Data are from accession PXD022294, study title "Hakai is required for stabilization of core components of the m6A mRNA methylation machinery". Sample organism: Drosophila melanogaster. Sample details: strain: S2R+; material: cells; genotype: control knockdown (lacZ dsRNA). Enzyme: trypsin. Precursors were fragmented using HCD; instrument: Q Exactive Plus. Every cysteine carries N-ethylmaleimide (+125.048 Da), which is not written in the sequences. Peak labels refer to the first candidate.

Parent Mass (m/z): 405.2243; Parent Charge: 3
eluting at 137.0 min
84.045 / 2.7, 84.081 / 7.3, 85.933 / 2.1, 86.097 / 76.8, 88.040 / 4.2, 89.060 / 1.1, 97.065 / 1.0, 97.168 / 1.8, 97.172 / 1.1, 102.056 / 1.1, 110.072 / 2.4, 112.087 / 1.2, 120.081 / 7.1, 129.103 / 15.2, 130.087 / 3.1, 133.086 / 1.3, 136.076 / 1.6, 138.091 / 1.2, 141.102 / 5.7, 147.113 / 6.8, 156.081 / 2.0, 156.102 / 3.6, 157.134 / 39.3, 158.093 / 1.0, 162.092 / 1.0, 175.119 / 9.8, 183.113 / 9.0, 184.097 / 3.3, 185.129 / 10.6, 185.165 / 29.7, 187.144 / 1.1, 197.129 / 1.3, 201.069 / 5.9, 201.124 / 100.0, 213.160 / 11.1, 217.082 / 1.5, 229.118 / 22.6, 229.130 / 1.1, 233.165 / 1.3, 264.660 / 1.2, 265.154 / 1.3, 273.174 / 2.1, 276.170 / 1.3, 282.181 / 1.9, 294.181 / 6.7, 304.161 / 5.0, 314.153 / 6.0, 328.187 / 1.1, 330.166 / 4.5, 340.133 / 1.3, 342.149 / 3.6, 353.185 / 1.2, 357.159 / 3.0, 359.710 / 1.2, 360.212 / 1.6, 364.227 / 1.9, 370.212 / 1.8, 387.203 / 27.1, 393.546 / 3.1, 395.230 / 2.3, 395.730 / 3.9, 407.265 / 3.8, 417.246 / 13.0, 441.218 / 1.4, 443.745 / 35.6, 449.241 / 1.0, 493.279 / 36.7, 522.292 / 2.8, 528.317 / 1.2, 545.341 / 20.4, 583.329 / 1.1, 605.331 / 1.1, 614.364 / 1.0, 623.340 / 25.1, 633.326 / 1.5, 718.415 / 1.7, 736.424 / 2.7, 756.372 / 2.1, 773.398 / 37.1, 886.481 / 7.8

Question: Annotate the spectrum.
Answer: 175.12 (y1 +R) | 304.16 (y2 +E) | 417.25 (y3 +L) | 545.34 (y4 +K) | 273.17 (y4^2) | 773.40 (y5 +C) | 387.20 (y5^2) | 886.48 (y6 +L) | 443.75 (y6^2) | 493.28 (y7^2 +V) | 229.12 (b2 +DL) | 328.19 (b3 +V) | 158.09 (y1-NH3) | 528.32 (y4-NH3) | 264.66 (y4-NH3^2) | 756.37 (y5-NH3) | 88.04 (a1) | 201.12 (a2) | 185.17 (internal LV-CO) | 213.16 (internal LV) | 314.15 (internal LC-CO) | 342.15 (internal LC) | 357.16 (internal CK) | 441.22 (internal VLC) | 583.33 (internal LCKL) | 84.05 (imm(E-H2O)) | 84.08 (imm(K-NH3)) | 86.10 (imm(L/I)) | 102.06 (imm(E)) | 112.09 (imm(R-NH3))

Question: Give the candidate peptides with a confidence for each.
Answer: DLVLCKLER 99%

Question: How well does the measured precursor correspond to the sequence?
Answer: A theoretical m/z of 405.2252 puts the error at -2.1 ppm.

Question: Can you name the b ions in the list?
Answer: b2 and b3.

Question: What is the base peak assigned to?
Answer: The peak at m/z 201.124 is a2: the first 2 residues (DL), charge 1+, minus CO.

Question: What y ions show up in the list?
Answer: y1, y2, y3, y4, y5, y6 and y7.